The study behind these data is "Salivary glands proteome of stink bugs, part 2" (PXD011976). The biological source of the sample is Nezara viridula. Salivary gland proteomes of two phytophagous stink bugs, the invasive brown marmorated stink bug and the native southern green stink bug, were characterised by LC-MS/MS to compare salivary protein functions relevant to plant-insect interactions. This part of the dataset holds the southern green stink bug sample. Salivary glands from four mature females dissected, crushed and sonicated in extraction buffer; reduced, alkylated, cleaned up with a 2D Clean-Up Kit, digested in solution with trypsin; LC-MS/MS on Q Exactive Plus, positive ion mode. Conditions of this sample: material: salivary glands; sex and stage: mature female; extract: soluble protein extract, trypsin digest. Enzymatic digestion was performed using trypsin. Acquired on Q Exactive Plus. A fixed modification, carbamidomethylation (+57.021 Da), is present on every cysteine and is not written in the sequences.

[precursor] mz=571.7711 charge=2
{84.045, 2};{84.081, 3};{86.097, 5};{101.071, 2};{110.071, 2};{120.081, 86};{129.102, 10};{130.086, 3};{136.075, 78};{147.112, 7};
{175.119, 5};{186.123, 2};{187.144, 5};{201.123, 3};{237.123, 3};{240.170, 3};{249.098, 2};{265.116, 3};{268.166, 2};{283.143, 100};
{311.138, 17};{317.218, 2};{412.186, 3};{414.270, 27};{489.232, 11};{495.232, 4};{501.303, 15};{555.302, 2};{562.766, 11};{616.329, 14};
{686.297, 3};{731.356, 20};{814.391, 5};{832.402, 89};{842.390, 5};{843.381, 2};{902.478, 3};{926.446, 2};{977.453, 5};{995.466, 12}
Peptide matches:
1. FYTDDSPGIK: almost certain
Mods: none
Molecular formula: C52H75N11O18
Monoisotopic mass: 1141.5292 Da
Precursor error: -1.3 ppm
Matched intensity: 92%
Backbone bonds with an ion: 8 of 9
From protein: Protein transport protein Sec61 subunit beta (NEZAVI_LOCUS44, A0A9P0GUI5)
Location: 57-66
Measured neutral mass: 1141.528 Da
Residues the ladder does not order: G8-I9
What each peak is: 84.08 -> K-NH3 immonium | 86.10 -> L/I immonium | 120.08 -> F immonium | 129.10 -> y1-H2O | 130.09 -> y1-NH3 | 136.08 -> Y immonium | 147.11 -> y1 | 237.12 -> int YT-CO | 265.12 -> int YT | 268.17 -> int PGI | 283.14 -> a2 | 311.14 -> b2 | 317.22 -> y3 | 412.19 -> b3 | 414.27 -> y4 | 489.23 -> y9-H2O++ | 501.30 -> y5 | 562.77 -> p-H2O++ | 616.33 -> y6 | 731.36 -> y7 | 814.39 -> y8-H2O | 832.40 -> y8 | 977.45 -> y9-H2O | 995.47 -> y9